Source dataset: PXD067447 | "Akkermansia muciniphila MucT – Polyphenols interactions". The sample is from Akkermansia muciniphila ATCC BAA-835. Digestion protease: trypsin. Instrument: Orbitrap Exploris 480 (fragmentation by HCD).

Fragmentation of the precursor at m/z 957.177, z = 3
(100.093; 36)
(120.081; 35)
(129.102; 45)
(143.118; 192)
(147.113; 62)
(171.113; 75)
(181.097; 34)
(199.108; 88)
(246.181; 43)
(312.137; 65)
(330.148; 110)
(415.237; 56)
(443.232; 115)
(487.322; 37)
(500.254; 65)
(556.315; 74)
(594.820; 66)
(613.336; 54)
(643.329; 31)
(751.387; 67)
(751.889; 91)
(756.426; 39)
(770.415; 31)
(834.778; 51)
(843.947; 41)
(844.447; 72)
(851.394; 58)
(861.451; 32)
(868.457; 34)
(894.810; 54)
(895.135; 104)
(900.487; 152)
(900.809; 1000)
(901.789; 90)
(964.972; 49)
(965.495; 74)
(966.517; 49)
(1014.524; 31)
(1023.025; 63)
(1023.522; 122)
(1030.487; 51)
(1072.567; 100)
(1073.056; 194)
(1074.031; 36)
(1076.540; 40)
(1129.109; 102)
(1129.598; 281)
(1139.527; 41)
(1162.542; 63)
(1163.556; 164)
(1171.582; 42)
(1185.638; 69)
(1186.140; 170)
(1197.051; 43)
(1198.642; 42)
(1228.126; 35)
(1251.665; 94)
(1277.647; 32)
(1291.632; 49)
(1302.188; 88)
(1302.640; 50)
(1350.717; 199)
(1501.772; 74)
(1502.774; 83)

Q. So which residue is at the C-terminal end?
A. K, lysine.

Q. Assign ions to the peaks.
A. 147.113 y1 | 246.181 y2 | 487.322 y4 | 861.451 y7 | 1076.540 y9 | 1291.632 y11 | 1501.772 y13 | 751.387 y13^2+ | 843.947 y15^2+ | 1023.025 y18^2+ | 1185.638 y21^2+ | 171.113 b2 | 500.254 b5 | 613.336 b6 | 129.102 y1-H2O | 143.118 a2 | 312.137 internal PTM-H2O | 330.148 internal PTM | 443.232 internal IPTM | 556.315 internal PTMIL | 751.889 y13^2+ iso1 | 844.447 y15^2+ iso1 | 1023.522 y18^2+ iso1 | 1186.140 y21^2+ iso1 | 1502.774 y13 iso1

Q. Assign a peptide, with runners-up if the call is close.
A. GIPTMILVDKDGKPIQSSQNMEQLVK
How sure: almost certain
Alternatives: n/a

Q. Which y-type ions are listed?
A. y1, y2, y4, y7, y9, y11, y13, y15, y18 and y21.

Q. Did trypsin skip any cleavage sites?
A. The missed-cleavage count is 1, with no cut after K10.

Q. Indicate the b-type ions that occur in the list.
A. b2, b5 and b6.

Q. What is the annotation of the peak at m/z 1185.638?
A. m/z 1185.638 is labelled y21^2+, which refers to the last 21 residues (ILVDKDGKPIQSSQNMEQLVK), charge 2+.